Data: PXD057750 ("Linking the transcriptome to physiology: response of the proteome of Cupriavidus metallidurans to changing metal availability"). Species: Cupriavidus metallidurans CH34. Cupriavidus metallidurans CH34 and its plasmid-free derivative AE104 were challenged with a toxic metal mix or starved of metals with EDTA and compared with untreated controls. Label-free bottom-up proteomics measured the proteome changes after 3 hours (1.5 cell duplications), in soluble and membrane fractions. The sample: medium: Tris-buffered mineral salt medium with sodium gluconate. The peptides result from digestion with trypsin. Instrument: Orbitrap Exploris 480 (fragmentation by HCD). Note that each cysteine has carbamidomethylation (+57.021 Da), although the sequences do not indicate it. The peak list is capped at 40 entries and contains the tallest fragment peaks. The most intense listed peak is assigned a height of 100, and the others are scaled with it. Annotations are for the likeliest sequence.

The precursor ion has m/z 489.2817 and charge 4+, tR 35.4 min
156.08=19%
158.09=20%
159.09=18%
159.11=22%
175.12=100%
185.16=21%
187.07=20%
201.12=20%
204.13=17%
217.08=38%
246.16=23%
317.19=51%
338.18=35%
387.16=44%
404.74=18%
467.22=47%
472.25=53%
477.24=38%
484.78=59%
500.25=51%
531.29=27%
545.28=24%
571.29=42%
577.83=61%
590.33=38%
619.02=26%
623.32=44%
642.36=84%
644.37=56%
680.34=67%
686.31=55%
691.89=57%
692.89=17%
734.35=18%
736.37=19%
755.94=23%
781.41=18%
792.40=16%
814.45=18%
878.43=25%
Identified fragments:
mz,ion
158.09,y(1)-NH3+
175.12,y(1)+
246.16,y(2)+
484.78,y(9)++
577.83,y(11)++
619.02,y(17)+++
642.36,y(12)++
691.89,y(13)++
755.94,y(14)++
Putative IDs:
1. VKTDKVESVGLTTRPPAR | 0.90
Chemical formula: C84H148N26O27
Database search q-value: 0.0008
Protein match: DNA topoisomerase (topB, Q1LHD5)
Neutral mass: 1953.098 Da
Looks chimeric with: RDDIADTGGVEYR/3 at m/z 489.57, with y(2)+ 338.18, b(3)+ 387.16, y(3)+ 467.22, b(4)+ 500.25, b(5)+ 571.29, y(5)+ 623.32, y(6)+ 680.34, b(6)+ 686.31